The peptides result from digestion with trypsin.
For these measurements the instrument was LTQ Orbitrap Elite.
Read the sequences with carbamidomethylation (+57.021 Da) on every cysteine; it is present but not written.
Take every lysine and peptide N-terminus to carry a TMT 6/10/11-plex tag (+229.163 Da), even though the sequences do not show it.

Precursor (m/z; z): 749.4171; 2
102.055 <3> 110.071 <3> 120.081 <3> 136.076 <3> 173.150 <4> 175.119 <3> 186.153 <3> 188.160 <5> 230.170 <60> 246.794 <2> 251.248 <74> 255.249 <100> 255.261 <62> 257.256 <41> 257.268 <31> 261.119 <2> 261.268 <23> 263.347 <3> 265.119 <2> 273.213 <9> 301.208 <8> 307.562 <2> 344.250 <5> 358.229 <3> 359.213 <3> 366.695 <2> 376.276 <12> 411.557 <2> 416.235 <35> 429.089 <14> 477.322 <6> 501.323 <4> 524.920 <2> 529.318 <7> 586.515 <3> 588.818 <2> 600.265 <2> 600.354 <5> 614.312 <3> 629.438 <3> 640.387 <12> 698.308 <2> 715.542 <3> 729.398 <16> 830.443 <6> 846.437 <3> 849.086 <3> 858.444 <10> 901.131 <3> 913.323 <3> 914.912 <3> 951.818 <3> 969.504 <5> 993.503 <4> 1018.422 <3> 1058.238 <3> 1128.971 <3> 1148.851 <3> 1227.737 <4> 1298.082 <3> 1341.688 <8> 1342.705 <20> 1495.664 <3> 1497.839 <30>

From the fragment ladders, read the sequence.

The precursor, m/z 749.4171 with charge state 2+, has neutral mass 1496.820 Da.

y series, read from the C-terminus, starting from water plus a proton (19.018):
y1 376.276: +357.258 = K(+229.16)
y2 477.322: +101.046 = T
y3 640.387: +163.065 = Y
y? 969.504: +329.117 = an open gap
Going from the last y ion to the whole peptide (MH+): 528.32 = a gap consistent with L/I + W, after taking off the terminal +229.16

b series read N-terminus first; origin at a proton (1.007):
b1 301.208: +300.201 = A with the terminal +229.16
b2 416.235: +115.027 = D
b3 529.318: +113.083 = L/I
b4 600.354: +71.036 = A
b5 729.398: +129.044 = E
b6 858.444: +129.046 = E
Remaining mass between the last b ion and MH+ - H2O: 621.37 = an open gap

Result: ADLAEEYTK, 1496.813 Da (calculated). The masses do not tell L from I, so that choice is not read from the ladders.

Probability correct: 99%
Ion assignments:
- imm. E, 102.055
- imm. Y, 136.076
- tag ion, 230.170
- a1, 273.213
- b1, 301.208
- y1, 376.276
- b2, 416.235
- y2, 477.322
- a3, 501.323
- b3, 529.318
- b4, 600.354
- y3, 640.387
- b5, 729.398
- a6, 830.443
- b6, 858.444
- y6, 969.504